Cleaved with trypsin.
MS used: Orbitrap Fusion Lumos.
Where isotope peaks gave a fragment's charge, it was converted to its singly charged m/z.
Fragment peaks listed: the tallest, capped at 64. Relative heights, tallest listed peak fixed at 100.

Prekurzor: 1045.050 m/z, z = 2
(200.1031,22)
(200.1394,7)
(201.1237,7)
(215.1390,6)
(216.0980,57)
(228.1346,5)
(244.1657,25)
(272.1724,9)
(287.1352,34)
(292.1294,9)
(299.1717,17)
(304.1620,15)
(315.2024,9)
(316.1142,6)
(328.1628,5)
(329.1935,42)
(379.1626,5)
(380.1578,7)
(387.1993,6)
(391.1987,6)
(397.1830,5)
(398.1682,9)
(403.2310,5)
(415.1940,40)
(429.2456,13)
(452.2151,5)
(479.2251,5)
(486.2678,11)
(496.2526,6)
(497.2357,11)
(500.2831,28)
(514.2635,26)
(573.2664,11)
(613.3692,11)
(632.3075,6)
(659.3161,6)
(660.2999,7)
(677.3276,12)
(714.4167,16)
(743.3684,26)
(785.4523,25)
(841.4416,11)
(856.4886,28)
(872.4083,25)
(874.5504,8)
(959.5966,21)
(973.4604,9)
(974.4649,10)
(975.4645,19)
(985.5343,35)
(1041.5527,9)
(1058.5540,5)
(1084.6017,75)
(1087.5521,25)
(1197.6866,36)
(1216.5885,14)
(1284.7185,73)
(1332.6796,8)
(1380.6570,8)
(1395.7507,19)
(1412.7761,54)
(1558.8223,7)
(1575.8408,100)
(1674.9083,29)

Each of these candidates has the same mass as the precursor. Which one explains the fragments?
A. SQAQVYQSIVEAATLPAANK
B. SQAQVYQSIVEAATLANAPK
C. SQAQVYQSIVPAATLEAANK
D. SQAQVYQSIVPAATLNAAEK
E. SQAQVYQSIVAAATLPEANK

B, namely SQAQVYQSIVEAATLANAPK. Match counts for b and y ions: 18 for A, 20 for B, 13 for C, 12 for D and 12 for E.

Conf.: 0.99
Fragment annotation:
- 200.1031: int. QA
- 200.1394: int. QV-CO
- 201.1237: int. SI
- 215.1390: int. TL
- 216.0980: b_2
- 228.1346: int. QV
- 244.1657: y_2
- 287.1352: b_3
- 292.1294: int. YQ
- 299.1717: int. AQV
- 315.2024: y_3
- 328.1628: int. QAQ
- 379.1626: int. YQS
- 387.1993: a_4
- 391.1987: int. QVY
- 397.1830: b_4-H2O
- 398.1682: b_4-NH3
- 415.1940: b_4
- 429.2456: y_4
- 486.2678: a_5
- 496.2526: b_5-H2O
- 497.2357: b_5-NH3
- 500.2831: y_5
- 514.2635: b_5
- 613.3692: y_6
- 659.3161: b_6-H2O
- 660.2999: b_6-NH3
- 677.3276: b_6
- 714.4167: y_7
- 785.4523: y_8
- 856.4886: y_9
- 985.5343: y_10
- 1084.6017: y_11
- 1087.5521: b_10-NH3
- 1197.6866: y_12
- 1216.5885: b_11-NH3
- 1284.7185: y_13
- 1395.7507: y_14-NH3
- 1412.7761: y_14
- 1558.8223: y_15-NH3
- 1575.8408: y_15
- 1674.9083: y_16